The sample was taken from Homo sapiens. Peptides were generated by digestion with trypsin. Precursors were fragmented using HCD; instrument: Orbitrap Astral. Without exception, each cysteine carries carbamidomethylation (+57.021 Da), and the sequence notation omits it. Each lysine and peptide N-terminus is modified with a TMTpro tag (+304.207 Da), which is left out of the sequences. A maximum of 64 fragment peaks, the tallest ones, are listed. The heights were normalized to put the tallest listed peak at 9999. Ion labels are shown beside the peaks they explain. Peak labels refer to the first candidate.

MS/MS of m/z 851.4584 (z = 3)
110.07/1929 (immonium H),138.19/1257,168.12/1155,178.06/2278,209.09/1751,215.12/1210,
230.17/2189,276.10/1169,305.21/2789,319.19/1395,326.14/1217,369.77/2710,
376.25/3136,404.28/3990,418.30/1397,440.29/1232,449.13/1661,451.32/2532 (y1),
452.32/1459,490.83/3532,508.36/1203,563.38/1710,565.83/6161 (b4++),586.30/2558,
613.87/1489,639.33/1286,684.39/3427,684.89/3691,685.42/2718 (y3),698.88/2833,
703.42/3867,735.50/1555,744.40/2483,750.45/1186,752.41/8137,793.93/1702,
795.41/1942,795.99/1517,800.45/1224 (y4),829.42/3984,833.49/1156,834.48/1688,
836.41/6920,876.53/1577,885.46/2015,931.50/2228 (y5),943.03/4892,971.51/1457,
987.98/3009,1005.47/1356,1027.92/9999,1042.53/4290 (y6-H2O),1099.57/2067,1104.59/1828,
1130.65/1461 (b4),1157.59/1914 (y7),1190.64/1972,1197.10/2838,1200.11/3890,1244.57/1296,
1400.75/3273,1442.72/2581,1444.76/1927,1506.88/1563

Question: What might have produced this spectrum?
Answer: KFMDQHPEMDFSK (good)

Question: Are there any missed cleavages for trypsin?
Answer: n = 1; after K1.